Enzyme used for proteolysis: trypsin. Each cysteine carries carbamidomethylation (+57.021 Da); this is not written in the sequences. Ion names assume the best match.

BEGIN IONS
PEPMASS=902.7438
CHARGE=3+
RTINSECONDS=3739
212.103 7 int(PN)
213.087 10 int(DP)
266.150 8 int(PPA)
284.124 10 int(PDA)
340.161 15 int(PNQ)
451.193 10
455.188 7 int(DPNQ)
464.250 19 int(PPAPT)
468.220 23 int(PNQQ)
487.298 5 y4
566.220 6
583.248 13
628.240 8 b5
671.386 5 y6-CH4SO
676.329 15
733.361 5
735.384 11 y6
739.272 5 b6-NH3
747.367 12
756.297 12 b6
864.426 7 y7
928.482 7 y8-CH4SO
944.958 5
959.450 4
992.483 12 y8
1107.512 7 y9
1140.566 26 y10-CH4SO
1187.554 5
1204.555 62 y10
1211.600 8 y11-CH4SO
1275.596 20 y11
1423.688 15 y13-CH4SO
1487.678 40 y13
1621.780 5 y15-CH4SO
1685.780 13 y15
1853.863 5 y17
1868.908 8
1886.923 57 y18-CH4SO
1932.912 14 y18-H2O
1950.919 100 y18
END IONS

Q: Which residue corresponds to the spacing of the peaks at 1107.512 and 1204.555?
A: gap=97.043; residue=proline (P); residue mass=97.053

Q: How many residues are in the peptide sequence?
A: 24 residues long.

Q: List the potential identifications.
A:
1) (+42.01)-MDPNQQPPAPTPDAPDQETM(+15.99)AQIR (99%)

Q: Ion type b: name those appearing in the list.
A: b5 and b6.

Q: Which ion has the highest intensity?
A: m/z 1950.919 is labelled y18, which refers to the last 18 residues (PPAPTPDAPDQETMAQIR), charge 1+.